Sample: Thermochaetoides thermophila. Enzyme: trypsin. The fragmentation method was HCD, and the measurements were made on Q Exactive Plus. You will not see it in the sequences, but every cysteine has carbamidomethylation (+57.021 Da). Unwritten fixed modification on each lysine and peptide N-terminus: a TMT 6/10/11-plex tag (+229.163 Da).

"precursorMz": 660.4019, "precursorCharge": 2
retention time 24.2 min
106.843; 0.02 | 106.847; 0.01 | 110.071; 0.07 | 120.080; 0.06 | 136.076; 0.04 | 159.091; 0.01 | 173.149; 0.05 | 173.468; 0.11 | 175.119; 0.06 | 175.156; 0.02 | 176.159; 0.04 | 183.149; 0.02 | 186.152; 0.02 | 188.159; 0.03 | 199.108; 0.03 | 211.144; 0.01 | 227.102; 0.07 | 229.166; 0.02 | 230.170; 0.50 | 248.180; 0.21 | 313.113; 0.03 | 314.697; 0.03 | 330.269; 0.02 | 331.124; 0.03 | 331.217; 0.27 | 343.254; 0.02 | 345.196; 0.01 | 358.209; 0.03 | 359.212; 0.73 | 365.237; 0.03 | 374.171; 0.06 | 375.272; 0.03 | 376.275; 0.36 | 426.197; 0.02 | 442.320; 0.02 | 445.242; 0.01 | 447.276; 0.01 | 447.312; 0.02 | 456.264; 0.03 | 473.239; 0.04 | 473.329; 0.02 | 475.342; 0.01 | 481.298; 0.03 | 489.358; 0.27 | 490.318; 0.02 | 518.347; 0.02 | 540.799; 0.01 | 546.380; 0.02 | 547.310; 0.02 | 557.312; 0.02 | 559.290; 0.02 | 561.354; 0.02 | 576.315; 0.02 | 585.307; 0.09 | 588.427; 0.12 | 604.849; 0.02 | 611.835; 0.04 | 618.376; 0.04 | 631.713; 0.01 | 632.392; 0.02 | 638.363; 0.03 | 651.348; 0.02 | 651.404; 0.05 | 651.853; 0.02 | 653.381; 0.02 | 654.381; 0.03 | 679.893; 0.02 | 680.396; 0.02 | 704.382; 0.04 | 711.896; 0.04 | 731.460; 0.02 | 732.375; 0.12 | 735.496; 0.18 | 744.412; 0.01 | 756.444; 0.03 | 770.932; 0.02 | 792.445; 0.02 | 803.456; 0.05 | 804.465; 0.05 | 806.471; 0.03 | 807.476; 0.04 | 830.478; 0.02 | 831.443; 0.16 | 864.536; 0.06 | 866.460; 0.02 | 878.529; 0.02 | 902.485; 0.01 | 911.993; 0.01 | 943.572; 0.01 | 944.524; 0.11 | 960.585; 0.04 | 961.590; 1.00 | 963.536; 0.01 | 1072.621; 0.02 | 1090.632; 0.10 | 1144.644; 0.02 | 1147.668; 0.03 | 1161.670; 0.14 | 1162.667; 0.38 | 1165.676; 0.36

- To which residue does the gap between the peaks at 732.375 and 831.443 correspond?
  The gap comes to 99.068. The residue that fits is valine (V), residue mass 99.068.

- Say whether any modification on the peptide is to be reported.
  No, there is none to report.

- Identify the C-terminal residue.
  Lysine [K].

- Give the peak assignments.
  376.275 (y1), 489.358 (y2), 588.427 (y3), 735.496 (y4), 864.536 (y5), 961.590 (y6), 481.298 (y6²⁺), 359.212 (b1), 456.264 (b2), 585.307 (b3), 732.375 (b4), 831.443 (b5), 944.524 (b6), 943.572 (y6-H2O), 331.217 (a1), 557.312 (a3), 704.382 (a4), 199.108 (internal-PE-CO), 227.102 (internal-PE), 374.171 (internal-PEF), 473.239 (internal-PEFV), 120.080 (immonium F), 230.170 (cleaved tag)

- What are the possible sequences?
  EPEFVLK [0.99]

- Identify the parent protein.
  NADH:flavin oxidoreductase/NADH oxidase N-terminal domain-containing protein (CTHT_0052870, G0SDS9, Chaetomium thermophilum), residues 387 to 393.

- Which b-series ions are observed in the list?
  b1, b2, b3, b4, b5 and b6.